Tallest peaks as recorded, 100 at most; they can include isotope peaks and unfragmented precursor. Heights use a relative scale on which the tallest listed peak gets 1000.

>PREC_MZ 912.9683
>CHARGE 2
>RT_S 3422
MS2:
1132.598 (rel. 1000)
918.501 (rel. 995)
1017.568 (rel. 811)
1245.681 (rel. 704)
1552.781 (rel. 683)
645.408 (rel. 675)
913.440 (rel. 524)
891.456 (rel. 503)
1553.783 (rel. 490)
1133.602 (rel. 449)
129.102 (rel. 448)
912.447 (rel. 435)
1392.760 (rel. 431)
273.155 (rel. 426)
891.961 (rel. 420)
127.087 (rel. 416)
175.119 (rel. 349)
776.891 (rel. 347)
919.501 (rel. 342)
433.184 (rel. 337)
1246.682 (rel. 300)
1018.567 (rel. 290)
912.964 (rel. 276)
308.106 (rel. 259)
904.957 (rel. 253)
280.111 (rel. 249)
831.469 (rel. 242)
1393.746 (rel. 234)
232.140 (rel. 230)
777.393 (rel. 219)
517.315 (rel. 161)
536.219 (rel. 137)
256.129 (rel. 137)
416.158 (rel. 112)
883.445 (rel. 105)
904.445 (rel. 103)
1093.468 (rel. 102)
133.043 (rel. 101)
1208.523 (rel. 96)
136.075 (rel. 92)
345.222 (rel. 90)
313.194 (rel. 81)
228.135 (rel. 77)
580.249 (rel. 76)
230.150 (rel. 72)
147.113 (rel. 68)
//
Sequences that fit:
1) TK[Carbamyl]C[Carbamidomethyl]FLDVSADKTALGR - likely
2) [Carbamyl]-TKC[Carbamidomethyl]FLDVSADKTALGR - unlikely
The peaks do not settle the modification site.
From protein: Peptidyl-prolyl cis-trans isomerase (DPMN_034982, A0A9D4RLG6); Taxon: Dreissena polymorpha; Precursor neutral mass: 1823.922 Da
Explained peaks, taking the likeliest candidate:
133.04,imm(C(cam))
175.12,y1
230.15,internal KT
232.14,y2
256.13,b2-NH3
273.16,b2
280.11,internal C[Carbamidomethyl]F-CO
308.11,internal C[Carbamidomethyl]F
345.22,y3
416.16,b3-NH3
433.18,b3
517.32,y5
536.22,internal C[Carbamidomethyl]FLD
580.25,b4
645.41,y6
776.89,y14++
777.39,y14++ M+1
831.47,y8
904.45,precursor-NH3++
912.96,precursor++
918.50,y9
919.50,y9 M+1
1017.57,y10
1018.57,y10 M+1
1132.60,y11
1133.60,y11 M+1
1245.68,y12
1246.68,y12 M+1
1392.76,y13
1552.78,y14
1553.78,y14 M+1

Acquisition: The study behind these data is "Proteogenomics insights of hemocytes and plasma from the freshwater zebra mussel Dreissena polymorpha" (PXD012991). Species of origin: Dreissena polymorpha. Digest: trypsin. Note that the instrument was Q Exactive.